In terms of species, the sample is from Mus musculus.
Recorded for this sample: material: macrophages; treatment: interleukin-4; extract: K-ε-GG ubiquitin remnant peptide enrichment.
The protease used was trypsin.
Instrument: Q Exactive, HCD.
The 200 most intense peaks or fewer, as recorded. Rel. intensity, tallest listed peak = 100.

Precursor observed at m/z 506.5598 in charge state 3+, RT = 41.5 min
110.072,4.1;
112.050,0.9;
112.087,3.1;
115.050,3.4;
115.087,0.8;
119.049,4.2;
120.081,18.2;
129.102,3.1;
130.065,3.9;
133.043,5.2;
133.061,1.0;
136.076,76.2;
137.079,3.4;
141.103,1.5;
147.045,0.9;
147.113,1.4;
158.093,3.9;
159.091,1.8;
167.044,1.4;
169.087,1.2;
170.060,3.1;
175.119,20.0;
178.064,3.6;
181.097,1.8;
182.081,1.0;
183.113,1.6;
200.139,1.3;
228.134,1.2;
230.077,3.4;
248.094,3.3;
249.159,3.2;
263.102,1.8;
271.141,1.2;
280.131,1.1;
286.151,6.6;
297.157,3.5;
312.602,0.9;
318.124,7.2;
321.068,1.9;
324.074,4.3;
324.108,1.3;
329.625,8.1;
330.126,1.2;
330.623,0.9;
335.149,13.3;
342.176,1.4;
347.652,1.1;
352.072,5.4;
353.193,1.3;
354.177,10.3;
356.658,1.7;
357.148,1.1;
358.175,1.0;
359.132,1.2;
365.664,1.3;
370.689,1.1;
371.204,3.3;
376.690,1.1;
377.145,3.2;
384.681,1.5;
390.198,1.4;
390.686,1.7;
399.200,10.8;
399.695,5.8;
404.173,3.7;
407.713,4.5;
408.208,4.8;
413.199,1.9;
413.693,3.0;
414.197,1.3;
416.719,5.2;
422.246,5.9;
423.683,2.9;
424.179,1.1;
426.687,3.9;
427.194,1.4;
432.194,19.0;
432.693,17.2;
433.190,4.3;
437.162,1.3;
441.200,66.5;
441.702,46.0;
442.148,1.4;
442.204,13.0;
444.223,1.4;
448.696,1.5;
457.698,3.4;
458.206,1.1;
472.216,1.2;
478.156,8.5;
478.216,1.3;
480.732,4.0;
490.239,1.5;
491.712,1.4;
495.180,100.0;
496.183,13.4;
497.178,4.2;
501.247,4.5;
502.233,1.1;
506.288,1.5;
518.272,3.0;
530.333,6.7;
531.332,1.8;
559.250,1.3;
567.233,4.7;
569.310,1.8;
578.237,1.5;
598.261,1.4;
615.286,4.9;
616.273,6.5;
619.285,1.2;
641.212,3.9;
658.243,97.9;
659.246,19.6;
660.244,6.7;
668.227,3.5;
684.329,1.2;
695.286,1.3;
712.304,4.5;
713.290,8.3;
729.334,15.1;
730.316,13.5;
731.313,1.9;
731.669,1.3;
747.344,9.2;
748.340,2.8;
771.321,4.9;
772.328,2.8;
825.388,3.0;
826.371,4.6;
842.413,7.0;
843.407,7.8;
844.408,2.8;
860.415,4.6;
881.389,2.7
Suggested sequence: QK[GG]FDNLYC[Carbamidomethyl]C[Carbamidomethyl]R [99%]
Formula: C63H96N20O20S2
Error: +1.6 ppm
Explained intensity: 56%
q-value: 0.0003
Neutral mass: 1516.658 Da
Order not fixed by the main ion series: Q1-K2, D4-N5
Fragment matches:
* 112.087 = imm. R-NH3
* 120.081 = imm. F
* 133.043 = imm. C(cam)
* 136.076 = imm. Y
* 137.079 = imm. Y+i
* 158.093 = y1-NH3
* 175.119 = y1
* 200.139 = internal NL-CO
* 228.134 = internal NL
* 230.077 = internal DN
* 248.094 = y3(2+)
* 263.102 = internal FD
* 318.124 = y2-NH3
* 321.068 = internal C[Carbamidomethyl]C[Carbamidomethyl]
* 329.625 = y4(2+)
* 330.126 = y4(2+)+i
* 335.149 = y2
* 353.193 = b2-H2O
* 354.177 = b2-NH3
* 365.664 = b5-NH3(2+)
* 371.204 = b2
* 377.145 = internal FDN
* 478.156 = y3-NH3
* 495.180 = y3
* 496.183 = y3+i
* 501.247 = b3-NH3
* 518.272 = b3
* 615.286 = b4-H2O
* 616.273 = b4-NH3
* 619.285 = internal K[GG]FDN
* 641.212 = y4-NH3
* 658.243 = y4
* 659.246 = y4+i
* 660.244 = y4+2i
* 729.334 = b5-H2O
* 730.316 = b5-NH3
* 747.344 = b5
* 771.321 = y5
* 772.328 = y5+i
* 842.413 = b6-H2O